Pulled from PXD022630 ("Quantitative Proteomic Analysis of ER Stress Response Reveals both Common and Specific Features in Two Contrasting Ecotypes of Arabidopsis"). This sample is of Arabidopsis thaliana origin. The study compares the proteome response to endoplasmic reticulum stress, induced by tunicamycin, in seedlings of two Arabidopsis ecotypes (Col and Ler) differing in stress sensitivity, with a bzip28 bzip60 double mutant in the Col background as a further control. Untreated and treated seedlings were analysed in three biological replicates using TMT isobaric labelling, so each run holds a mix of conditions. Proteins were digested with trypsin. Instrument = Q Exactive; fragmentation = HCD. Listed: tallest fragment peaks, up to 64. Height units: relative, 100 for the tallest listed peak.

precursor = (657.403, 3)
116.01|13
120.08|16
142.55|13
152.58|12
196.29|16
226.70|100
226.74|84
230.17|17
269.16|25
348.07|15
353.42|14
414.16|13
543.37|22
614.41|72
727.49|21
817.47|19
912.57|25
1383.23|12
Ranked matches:
#1 [+229.1629]-SLLALQGPLAAPVLQHL (confidence 0.90)
PTMs: a TMT 6/10/11-plex tag on the N-terminus; Calculated mass: 1969.1927 Da; Residues whose order the peaks leave open: S1-L3, Q6-G7, P8-Q15, H16-L17
Annotated peaks:
m/z 230.17: tag ion
m/z 269.16: y2
m/z 543.37: b3
m/z 614.41: b4
m/z 727.49: b5
m/z 912.57: b7